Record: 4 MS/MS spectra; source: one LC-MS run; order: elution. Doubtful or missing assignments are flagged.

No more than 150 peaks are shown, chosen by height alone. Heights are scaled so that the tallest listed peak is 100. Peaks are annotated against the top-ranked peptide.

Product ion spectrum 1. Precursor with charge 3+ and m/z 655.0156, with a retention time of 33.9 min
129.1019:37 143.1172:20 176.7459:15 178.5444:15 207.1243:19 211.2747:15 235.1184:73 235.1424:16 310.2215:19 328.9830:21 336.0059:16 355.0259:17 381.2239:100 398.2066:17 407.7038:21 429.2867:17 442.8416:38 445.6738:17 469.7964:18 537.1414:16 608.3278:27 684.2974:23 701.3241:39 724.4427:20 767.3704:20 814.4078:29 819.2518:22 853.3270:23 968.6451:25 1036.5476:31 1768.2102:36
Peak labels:
- y3+ +PHK, 381.22
- y10+, 1036.55
- b6+, 701.32
- b7+ +I, 814.41
- b7++, 407.70
- y1-H2O+, 129.10
- b6-NH3+, 684.30
Peptide candidates:
1. KENSQNILTVAASPEPHK (confidence 0.60)

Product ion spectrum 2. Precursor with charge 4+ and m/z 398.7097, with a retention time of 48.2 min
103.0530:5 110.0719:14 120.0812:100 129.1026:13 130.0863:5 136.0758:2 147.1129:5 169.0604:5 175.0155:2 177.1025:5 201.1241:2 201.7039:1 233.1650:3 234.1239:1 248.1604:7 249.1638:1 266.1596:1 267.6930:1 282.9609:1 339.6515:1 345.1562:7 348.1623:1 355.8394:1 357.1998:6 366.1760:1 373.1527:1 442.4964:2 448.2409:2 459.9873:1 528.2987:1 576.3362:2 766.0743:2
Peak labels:
- y1+ +K, 147.11
- y2+ +T, 248.16
- y4+ +AE, 448.24
- y5+ +K, 576.34
- y6++ +H, 357.20
- y1-H2O+, 129.10
- y1-NH3+, 130.09
- b2-H2O+, 169.06
- b4-H2O+, 373.15
- internal HK, 266.16
- internal DLH, 366.18
- H immonium, 110.07
- F immonium, 120.08
- y2+ isotope, 249.16
Peptide candidates:
1. EGGFFLDLHKAETK (confidence 0.90)

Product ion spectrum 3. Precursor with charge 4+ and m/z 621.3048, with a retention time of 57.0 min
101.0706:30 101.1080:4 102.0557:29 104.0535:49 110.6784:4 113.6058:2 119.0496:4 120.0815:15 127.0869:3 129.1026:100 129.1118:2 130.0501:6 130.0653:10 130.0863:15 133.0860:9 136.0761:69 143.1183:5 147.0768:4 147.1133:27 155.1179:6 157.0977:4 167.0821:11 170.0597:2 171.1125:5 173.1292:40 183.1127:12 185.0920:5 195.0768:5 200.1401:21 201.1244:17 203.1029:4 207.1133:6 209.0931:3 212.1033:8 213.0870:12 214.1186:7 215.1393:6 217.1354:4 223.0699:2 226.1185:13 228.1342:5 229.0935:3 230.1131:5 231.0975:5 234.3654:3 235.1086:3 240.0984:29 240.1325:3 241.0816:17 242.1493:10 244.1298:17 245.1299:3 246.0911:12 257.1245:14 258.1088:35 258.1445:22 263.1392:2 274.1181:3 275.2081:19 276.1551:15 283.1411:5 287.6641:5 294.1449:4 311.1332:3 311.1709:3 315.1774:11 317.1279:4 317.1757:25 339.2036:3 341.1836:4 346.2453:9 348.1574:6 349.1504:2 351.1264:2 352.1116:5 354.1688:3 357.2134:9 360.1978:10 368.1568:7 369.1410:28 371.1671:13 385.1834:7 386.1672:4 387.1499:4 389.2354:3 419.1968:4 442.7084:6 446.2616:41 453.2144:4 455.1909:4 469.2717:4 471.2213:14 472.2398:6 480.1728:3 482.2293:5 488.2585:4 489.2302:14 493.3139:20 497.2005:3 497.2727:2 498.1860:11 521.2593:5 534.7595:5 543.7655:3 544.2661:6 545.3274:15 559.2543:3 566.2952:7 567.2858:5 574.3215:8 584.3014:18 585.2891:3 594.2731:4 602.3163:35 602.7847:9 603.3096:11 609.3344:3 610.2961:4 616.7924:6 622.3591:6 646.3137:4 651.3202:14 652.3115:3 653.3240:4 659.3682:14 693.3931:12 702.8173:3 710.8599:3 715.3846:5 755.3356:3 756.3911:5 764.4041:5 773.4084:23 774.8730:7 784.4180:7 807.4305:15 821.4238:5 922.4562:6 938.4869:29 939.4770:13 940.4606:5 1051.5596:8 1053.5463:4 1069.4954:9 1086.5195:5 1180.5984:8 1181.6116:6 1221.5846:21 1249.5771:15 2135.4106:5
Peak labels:
- y1+ +K, 147.11
- y2+ +E, 276.16
- y3+ +I, 389.24
- y4+ +G, 446.26
- y5+ +V, 545.33
- y6+ +N, 659.37
- y7+ +N, 773.41
- b2+ +KD, 244.13
- b3+ +I, 357.21
- b4+ +D, 472.24
- b9+, 1086.52
- b9++, 543.77
- b10+ +Y, 1249.58
- y1-H2O+, 129.10
- y1-NH3+, 130.09
- y2-H2O+, 258.14
- y7-NH3+, 756.39
- y10-NH3++, 559.25
- b2-H2O+, 226.12
- b3-H2O+, 339.20
- b7-NH3++, 442.71
- b9-NH3+, 1069.50
- b9-H2O++, 534.76
- a1+, 101.11
- a10+, 1221.58
- prec-H2O++++, 616.79
- internal NAY, 349.15
- internal NNVG, 385.18
- E immonium, 102.06
- M immonium, 104.05
- Y immonium, 136.08
Peptide candidates:
1. KDIDKDWNAYVTEMNNVGIEK (confidence 0.99)
Looks chimeric with: DKGSTILSLQEQEIMNAEFAKK, 4+, precursor 620.82. Ions: y2+ 275.21, y3+ 346.25, b5+ 489.23, y4+ 493.31, b6+ 602.32, y5+ 622.36, y6+ 693.39, y7+ 807.43, y9+ 1051.56, y10+ 1180.60

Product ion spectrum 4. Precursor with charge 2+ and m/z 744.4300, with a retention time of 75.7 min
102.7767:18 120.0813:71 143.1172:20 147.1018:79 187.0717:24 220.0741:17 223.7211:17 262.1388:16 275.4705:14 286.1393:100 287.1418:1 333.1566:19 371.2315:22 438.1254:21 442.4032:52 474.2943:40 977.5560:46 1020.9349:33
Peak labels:
- y2+ +DK, 262.14
- y4+ +LV, 474.29
- b2+ +AD, 187.07
- b3+ +V, 286.14
- internal NAF, 333.16
- F immonium, 120.08
- b3+ isotope, 287.14
Peptide candidates:
1. ADVLLGINAFLVDK (confidence 0.90)

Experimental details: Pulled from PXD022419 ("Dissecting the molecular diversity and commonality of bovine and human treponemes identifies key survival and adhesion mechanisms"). Experimental condition: material: cell pellet. The protein sample was treated with trypsin for digestion. The instrument used was Q Exactive.